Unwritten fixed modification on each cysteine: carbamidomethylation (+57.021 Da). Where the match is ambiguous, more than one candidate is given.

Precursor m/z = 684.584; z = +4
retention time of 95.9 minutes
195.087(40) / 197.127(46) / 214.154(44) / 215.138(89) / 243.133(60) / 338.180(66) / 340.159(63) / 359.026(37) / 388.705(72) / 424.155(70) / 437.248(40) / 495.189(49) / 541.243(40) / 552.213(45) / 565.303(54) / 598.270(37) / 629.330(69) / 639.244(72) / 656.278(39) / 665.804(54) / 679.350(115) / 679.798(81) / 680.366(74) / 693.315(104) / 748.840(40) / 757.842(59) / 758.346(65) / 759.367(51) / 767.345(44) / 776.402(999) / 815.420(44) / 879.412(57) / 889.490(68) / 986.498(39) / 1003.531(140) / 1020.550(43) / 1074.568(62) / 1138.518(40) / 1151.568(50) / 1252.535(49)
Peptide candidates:
1) HGGGDAGSKELEGYVGFANLPNQVYR: 0.99
Explained intensity: 77%
Protein: SEPT7 (MEDL_45425, A0A8S3TVI5)
Location: 208-233
Species: Mytilus edulis
Observed mass: 2734.307 Da
Residues whose order the peaks leave open: H1-G2, G3-D5, E10-E12, V15-G16, Y25-R26
Assigned peaks:
y2 +YR 338.180
y3 +V 437.248
y4 +Q 565.303
y5 +N 679.350
y6 +P 776.402
y6^2 388.705
y7 +L 889.490
y8 +N 1003.531
y9 +A 1074.568
b2 +HG 195.087
b5 +GGD 424.155
b6 +A 495.189
b7 +G 552.213
b8 +S 639.244
b9 +K 767.345
b12 +ELE 1138.518
b13^2 +G 598.270
b14^2 +Y 679.798
b16^2 +VG 757.842
y6-17 759.367
y8-17 986.498
b16-18^2 748.840
internal EL-28 215.138
internal EL 243.133
internal PNQ 340.159
b16^2 iso1 758.346

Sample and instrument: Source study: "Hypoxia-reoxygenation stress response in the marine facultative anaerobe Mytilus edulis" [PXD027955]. The sample material stems from Mytilus edulis. Sample conditions: material: digestive gland mitochondria; extract: phosphoprotein enrichment; treatment: hypoxia-reoxygenation (10 min anoxia, 15 min reoxygenation). The proteins had been digested by trypsin. Instrument used: Q Exactive.